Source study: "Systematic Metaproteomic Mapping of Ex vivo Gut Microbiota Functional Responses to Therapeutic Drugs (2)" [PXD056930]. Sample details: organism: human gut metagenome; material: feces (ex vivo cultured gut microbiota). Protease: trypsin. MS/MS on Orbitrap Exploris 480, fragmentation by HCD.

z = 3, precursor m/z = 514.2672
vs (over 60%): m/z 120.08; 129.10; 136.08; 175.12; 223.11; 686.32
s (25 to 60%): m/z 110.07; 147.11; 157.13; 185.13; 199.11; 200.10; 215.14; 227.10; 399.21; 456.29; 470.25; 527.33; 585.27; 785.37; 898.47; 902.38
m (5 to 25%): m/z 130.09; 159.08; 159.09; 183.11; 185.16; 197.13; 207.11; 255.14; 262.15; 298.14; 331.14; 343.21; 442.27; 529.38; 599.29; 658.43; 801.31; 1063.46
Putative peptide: LAQAMQIVTGESHR 0.90
PTMs: none; Monoisotopic mass: 1539.7828 Da; Mass error: -1.9 ppm; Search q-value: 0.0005; Order taken from the database: L1-A2, Q3-Q6, I7-V8, G10-E11, S12-H13
Peak annotations:
mz,ion
175.12,y1+
399.21,y3+
585.27,y5+
686.32,y6+
898.47,y8+
185.13,b2+
157.13,a2+
331.14,internal QAM
110.07,immonium H